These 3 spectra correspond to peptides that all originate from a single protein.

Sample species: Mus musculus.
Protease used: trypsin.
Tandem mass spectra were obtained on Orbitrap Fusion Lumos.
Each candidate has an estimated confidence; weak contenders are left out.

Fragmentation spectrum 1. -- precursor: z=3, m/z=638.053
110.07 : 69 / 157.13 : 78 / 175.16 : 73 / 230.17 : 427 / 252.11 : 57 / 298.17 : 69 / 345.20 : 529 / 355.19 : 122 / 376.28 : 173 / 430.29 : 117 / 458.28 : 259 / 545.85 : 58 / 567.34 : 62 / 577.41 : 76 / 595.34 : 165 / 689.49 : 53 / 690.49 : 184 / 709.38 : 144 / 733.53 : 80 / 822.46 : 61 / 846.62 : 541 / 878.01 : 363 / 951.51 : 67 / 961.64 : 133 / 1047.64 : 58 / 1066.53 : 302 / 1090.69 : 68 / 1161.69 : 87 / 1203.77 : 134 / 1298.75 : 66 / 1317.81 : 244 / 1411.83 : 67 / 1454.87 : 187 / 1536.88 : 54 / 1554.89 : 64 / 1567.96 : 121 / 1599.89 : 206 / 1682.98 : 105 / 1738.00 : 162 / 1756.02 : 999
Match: [+229.1629]-DIHNLEDIK[+229.1629]K[+229.1629] [confident]
Assigned peaks: y(1)+ = 376.28 | y(2)+ = 733.53 | y(3)+ = 846.62 | y(4)+ = 961.64 | y(5)+ = 1090.69 | y(5)++ = 545.85 | y(6)+ = 1203.77 | y(7)+ = 1317.81 | y(8)+ = 1454.87 | y(9)+ = 1567.96 | b(1)+ = 345.20 | b(2)+ = 458.28 | b(3)+ = 595.34 | b(3)++ = 298.17 | b(4)+ = 709.38 | b(4)++ = 355.19 | b(5)+ = 822.46 | b(6)+ = 951.51 | b(7)+ = 1066.53 | b(9)+ = 1536.88 | a(2)+ = 430.29 | a(3)+ = 567.34 | HN internal = 252.11 | imm. H = 110.07 | cleaved tag = 230.17

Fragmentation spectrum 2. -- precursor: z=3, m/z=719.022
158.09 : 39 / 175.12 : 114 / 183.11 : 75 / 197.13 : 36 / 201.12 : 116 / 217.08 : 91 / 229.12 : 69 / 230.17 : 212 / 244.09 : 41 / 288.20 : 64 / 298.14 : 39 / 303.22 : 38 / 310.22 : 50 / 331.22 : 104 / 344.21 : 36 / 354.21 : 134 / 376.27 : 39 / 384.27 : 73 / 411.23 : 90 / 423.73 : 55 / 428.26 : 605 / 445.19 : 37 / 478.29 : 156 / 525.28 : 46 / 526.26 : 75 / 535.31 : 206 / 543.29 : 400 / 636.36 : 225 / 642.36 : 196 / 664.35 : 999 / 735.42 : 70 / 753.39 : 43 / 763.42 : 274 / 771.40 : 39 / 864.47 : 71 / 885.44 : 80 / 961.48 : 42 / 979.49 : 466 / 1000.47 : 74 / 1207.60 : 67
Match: [+229.1629]-TFGEVTDLDNEVNGM[+15.9949]LR [confident]
Assigned peaks: y(1)+ = 175.12 | y(2)+ = 288.20 | b(1)+ = 331.22 | b(2)+ = 478.29 | b(3)+ = 535.31 | b(4)+ = 664.35 | b(5)+ = 763.42 | b(6)+ = 864.47 | b(7)+ = 979.49 | b(9)+ = 1207.60 | y(1)-NH3+ = 158.09 | y(4)-CH4SO+ = 428.26 | b(7)-H2O+ = 961.48 | a(1)+ = 303.22 | a(4)+ = 636.36 | a(5)+ = 735.42 | VT-H2O internal = 183.11 | VT internal = 201.12 | TD internal = 217.08 | EV internal = 229.12 | NE internal = 244.09 | EVTD internal = 445.19 | cleaved tag = 230.17

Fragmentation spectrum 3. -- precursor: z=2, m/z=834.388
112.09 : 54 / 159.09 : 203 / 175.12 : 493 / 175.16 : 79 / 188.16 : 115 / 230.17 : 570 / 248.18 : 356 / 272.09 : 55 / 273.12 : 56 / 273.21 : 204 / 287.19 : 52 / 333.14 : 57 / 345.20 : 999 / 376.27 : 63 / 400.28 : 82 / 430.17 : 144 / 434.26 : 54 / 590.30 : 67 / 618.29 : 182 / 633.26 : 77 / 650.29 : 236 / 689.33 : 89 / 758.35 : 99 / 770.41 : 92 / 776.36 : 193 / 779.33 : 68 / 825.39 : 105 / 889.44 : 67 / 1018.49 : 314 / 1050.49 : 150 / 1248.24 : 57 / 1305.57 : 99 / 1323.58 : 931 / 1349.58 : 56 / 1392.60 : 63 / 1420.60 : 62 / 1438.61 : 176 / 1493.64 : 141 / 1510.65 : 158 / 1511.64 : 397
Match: [+229.1629]-DGSEASLEWSSDR [confident]
Assigned peaks: y(1)+ = 175.12 | y(5)+ = 650.29 | y(6)+ = 779.33 | y(9)+ = 1050.49 | y(12)+ = 1323.58 | b(1)+ = 345.20 | b(4)+ = 618.29 | b(5)+ = 689.33 | b(6)+ = 776.36 | b(7)+ = 889.44 | b(8)+ = 1018.49 | y(2)-NH3+ = 273.12 | y(5)-NH3+ = 633.26 | y(12)-H2O+ = 1305.57 | b(6)-H2O+ = 758.35 | a(4)+ = 590.30 | parent-H2O++ = 825.39 | imm. R-NH3 = 112.09 | imm. W = 159.09 | cleaved tag = 230.17

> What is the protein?
Laminin subunit gamma-1 (Lamc1, P02468).